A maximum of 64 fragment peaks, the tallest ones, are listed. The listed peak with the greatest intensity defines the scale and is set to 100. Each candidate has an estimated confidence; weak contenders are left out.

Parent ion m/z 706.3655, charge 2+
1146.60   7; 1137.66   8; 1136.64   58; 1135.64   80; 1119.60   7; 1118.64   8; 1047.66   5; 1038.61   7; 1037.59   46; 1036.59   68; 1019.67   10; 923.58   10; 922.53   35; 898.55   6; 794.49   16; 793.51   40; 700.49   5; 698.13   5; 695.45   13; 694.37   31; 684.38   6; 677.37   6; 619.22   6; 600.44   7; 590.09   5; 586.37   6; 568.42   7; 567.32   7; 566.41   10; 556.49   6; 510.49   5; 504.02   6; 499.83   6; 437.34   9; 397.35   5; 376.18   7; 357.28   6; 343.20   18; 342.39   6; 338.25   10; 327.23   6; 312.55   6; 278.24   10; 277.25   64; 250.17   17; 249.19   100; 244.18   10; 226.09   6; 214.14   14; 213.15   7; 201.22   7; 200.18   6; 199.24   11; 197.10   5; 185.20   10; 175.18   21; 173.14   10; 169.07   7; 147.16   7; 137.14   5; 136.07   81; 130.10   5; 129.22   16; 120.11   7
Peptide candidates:
* YIVNEVQEVYR, 0.99
Theoretical neutral mass: 1410.7143 Da | Mass error: +1.5 ppm | Neutral mass: 1410.716 Da
Interpreted peaks:
- 249.19: a2
- 1135.64: y9
- 1036.59: y8
- 277.25: b2
- 1136.64: y9 isotope
- 1037.59: y8 isotope
- 793.51: y6
- 922.53: y7
- 694.37: y5
- 175.18: y1
- 794.49: y6 isotope
- 695.45: y5 isotope
- 566.41: y4
- 338.25: y2
- 923.58: y7 isotope
- 437.34: y3
- 1118.64: y9-17
- 376.18: b3
- 568.42: y9^2+
- 677.37: y5-17
- 619.22: b5
- 397.35: y6^2+
- 700.49: b6-18

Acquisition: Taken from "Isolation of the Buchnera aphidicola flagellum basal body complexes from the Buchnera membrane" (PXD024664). The sample originates from Buchnera aphidicola str. APS (Acyrthosiphon pisum). Sample details: strain: APS (symbiont of Acyrthosiphon pisum); material: Buchnera cells isolated from pea aphids; host: Acyrthosiphon pisum line LSR1, 4th instar. Protein digestion was performed with trypsin. Instrument used: Orbitrap Fusion. The fragment scans are low resolution (about ±0.5 m/z).